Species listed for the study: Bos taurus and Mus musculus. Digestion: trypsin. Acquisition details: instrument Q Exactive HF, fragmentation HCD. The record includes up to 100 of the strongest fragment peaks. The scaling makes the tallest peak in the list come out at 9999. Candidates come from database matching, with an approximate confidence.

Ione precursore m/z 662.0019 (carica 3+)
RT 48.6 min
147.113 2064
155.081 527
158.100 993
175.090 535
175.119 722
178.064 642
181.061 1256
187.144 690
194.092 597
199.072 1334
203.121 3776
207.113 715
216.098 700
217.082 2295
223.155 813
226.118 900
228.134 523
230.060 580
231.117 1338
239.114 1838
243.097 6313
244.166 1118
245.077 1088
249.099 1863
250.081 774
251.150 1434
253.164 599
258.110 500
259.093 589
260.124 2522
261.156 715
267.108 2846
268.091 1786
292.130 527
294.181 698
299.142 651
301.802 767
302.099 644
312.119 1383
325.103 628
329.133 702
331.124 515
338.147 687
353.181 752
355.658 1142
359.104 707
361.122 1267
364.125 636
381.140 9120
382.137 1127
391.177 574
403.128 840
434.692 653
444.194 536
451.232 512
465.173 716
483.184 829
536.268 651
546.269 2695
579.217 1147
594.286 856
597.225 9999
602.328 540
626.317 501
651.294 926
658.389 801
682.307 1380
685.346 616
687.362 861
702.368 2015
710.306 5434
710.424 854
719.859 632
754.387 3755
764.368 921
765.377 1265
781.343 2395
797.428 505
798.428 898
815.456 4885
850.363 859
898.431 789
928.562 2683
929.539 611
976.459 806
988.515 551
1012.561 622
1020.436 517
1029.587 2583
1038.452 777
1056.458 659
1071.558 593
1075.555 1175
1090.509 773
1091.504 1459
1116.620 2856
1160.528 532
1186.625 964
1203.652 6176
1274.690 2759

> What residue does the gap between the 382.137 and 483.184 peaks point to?
The two peaks differ by 101.047; this matches threonine (T), residue mass 101.048.

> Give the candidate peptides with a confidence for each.
HEDTNLASSTILRPGMNK 0.99

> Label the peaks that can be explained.
y1 147.113; int(PG) 155.081; int(DT-H2O) 199.072; int(TN) 216.098; int(DT) 217.082; int(NL) 228.134; a2 239.114; int(ED) 245.077; b2-H2O 249.099; y2 261.156; b2 267.108; int(DTN) 331.124; b6²⁺ 355.658; b3-H2O 364.125; b3 382.137; b7²⁺ 391.177; b8²⁺ 434.692; b4-H2O 465.173; b4 483.184; y5 546.269; b5-H2O 579.217; b5 597.225; y11²⁺ 602.328; y6-NH3 685.346; y6 702.368; b6 710.306; b7 781.343; y7-NH3 798.428; y7 815.456; b8-H2O 850.363; y9-NH3 1012.561; y9 1029.587; b10-H2O 1038.452; b10 1056.458; y10 1116.620; y11-NH3 1186.625; y11 1203.652; y12 1274.690

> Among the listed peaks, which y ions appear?
y1, y2, y5, y6, y7, y9, y10, y11 and y12.

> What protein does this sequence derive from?
Arrestin-C (Arr3, Q9EQP6, Mus musculus), residues 292 to 309.

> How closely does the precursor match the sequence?
Theoretical m/z = 662.0021, thus error = -0.3 ppm.